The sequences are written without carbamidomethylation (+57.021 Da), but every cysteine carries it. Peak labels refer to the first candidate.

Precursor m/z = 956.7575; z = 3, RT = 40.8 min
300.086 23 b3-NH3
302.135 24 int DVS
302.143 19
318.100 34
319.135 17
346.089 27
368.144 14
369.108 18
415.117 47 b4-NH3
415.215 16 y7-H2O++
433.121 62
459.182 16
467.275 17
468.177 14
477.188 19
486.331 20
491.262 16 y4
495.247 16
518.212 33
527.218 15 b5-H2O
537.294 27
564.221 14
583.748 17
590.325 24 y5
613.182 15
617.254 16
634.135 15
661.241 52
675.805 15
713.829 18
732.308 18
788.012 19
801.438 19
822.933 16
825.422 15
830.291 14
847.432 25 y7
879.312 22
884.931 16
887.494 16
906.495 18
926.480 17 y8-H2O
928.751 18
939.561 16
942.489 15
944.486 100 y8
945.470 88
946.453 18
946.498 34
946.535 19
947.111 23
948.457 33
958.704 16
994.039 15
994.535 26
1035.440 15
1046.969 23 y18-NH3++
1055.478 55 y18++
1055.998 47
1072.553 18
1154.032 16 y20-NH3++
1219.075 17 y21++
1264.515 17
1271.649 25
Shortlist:
1) SNDDLDVSESKGCMEEKPQEVQTSR (confidence 90%)
Modifications: only the fixed ones | Chemical formula: C113H186N34O49S2 | Precursor mass error: -1.5 ppm | Intensity explained: 27% | Taxon: Homo sapiens | Neutral mass: 2867.251 Da

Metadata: Material from Homo sapiens was analysed. Recombinant proteins cross-linked with DSBU (50-fold excess, 4 °C, 60 min) or incubated with NAD+; digested with trypsin/AspN or ArgC; nano-LC C18 120 min gradient; timsTOF Pro DDA-PASEF. The digesting enzyme was trypsin.